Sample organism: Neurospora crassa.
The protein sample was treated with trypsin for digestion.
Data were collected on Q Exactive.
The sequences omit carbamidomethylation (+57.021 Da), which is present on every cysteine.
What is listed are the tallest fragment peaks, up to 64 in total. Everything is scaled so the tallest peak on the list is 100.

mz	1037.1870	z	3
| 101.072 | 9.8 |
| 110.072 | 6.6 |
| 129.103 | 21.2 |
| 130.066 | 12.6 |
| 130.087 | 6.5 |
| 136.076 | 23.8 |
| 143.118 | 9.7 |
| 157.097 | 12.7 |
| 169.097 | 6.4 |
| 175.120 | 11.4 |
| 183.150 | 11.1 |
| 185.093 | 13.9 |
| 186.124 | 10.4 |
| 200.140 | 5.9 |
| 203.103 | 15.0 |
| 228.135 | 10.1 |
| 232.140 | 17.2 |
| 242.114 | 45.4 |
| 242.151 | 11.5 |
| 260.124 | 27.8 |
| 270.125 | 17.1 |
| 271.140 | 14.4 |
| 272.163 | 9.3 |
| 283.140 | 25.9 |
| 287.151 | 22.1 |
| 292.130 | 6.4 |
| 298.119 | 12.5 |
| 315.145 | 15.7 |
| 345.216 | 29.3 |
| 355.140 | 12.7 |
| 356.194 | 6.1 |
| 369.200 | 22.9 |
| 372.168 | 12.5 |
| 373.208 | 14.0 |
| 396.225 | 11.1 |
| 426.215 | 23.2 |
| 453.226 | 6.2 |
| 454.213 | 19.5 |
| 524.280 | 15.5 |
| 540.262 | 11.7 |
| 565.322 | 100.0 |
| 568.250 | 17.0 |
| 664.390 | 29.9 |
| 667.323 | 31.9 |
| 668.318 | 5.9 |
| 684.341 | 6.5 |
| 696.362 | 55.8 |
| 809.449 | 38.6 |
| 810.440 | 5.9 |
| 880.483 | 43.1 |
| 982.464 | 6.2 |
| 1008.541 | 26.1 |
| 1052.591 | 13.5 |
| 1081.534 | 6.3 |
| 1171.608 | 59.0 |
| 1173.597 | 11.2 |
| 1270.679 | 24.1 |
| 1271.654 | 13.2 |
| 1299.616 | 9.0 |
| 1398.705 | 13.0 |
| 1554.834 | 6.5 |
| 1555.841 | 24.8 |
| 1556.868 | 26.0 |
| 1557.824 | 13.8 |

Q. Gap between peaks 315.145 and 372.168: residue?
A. The two peaks differ by 57.023; this matches glycine (G), residue mass 57.021.

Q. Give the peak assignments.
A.
- 101.072: a(1)
- 110.072: immonium H
- 129.103: internal-GV-CO
- 136.076: immonium Y
- 157.097: internal-GV
- 169.097: internal-PA
- 175.120: y(1)
- 185.093: internal-SP
- 200.140: internal-VQ-CO
- 228.135: internal-VQ
- 232.140: y(2)
- 242.114: internal-GSP
- 242.151: internal-LQ
- 271.140: internal-GVN
- 283.140: internal-PAN
- 287.151: a(2)
- 292.130: internal-YQ
- 298.119: b(2)-NH3
- 315.145: b(2)
- 355.140: b(3)-NH3
- 356.194: internal-NLQ
- 369.200: y(3)
- 372.168: b(3)
- 396.225: internal-PANL
- 453.226: b(4)-H2O
- 454.213: b(4)-NH3
- 524.280: internal-PANLQ
- 565.322: y(5)
- 568.250: b(5)-NH3
- 667.323: b(6)-NH3
- 684.341: b(6)
- 696.362: y(6)
- 809.449: y(7)
- 880.483: y(8)
- 1008.541: y(9)
- 1171.608: y(10)
- 1270.679: y(11)

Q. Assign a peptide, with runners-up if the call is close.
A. QWGVNVQCLSGSPANLQVYQAIMPVHGR (high)